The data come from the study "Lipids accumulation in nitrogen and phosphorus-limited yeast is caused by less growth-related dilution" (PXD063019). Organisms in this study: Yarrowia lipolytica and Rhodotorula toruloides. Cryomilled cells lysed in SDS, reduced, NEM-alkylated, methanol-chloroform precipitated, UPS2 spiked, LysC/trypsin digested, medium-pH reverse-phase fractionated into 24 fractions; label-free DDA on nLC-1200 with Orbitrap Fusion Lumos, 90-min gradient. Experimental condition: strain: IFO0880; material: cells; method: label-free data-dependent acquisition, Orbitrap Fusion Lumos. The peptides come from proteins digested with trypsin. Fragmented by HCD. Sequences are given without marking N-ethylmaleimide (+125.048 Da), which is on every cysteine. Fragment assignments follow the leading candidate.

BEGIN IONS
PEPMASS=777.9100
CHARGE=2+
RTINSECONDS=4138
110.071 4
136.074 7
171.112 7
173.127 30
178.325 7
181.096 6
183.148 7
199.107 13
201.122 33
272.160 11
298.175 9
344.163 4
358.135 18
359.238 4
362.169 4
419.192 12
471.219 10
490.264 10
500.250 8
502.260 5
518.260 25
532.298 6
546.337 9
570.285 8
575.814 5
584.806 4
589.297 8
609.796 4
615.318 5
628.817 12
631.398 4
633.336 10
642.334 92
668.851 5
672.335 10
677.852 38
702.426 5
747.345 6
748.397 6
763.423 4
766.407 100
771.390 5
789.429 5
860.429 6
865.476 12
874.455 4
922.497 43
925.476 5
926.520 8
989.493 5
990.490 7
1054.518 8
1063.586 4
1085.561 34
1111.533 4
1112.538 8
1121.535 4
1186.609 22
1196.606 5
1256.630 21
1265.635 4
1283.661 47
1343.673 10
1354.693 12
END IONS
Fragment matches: 358.135 [y3 +HSD], 471.219 [y4 +L], 570.285 [y5 +V], 766.407 [y7 +PV], 865.476 [y8 +V], 922.497 [y9 +G], 1085.561 [y10 +Y], 1186.609 [y11 +T], 1283.661 [y12 +P], 642.334 [y12 2+], 1354.693 [y13 +A], 677.852 [y13 2+], 201.122 [b2 +SI], 272.160 [b3 +A], 748.397 [y7-H2O], 584.806 [y11-H2O 2+], 668.851 [y13-H2O 2+], 615.318 [b6-H2O], 672.335 [b7-H2O], 173.127 [a2], 171.112 [int. PT-CO], 181.096 [int. PT-H2O], 199.107 [int. PT], 362.169 [int. PTY], 419.192 [int. PTYG], 518.260 [int. PTYGV], 546.337 [int. PVVLH], 110.071 [H immonium], 136.074 [Y immonium]
Candidates:
1. SIAPTYGVPVVLHSD, 0.99
PTMs: none | Formula: C71H111N17O22 | Calculated mass: 1553.8090 Da | Explained intensity: 73% | Backbone bonds with an ion: 10 of 14 | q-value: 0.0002 | Observed mass: 1553.805 Da | Specificity: one end was not made by the enzyme | Order taken from the database: S1-I2, P9-V10, H13-D15